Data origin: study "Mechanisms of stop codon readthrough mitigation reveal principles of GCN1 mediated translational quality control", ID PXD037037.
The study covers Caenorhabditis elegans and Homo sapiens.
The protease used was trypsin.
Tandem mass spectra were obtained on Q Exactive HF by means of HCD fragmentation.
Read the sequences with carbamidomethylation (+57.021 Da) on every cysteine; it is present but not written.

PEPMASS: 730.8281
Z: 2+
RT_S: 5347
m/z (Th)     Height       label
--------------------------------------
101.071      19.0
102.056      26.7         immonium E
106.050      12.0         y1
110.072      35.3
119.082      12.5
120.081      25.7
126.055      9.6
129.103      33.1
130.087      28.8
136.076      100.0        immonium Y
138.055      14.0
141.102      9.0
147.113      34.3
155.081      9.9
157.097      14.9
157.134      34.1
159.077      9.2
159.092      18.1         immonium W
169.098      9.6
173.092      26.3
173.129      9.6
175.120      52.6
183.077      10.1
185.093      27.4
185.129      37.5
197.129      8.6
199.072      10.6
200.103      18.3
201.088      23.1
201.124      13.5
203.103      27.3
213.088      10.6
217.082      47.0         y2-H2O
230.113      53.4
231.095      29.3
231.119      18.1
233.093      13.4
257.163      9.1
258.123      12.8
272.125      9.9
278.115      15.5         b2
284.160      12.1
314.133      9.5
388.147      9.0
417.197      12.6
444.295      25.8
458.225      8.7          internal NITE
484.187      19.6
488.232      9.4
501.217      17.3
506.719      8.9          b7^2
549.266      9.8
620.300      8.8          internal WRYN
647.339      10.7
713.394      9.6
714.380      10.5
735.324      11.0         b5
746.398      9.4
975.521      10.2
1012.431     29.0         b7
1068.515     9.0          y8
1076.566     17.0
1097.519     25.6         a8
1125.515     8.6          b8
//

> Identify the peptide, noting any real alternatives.
YNDWRYNITES
Confidence: very high
Lower-ranked matches: none

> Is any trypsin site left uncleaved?
1: after R5.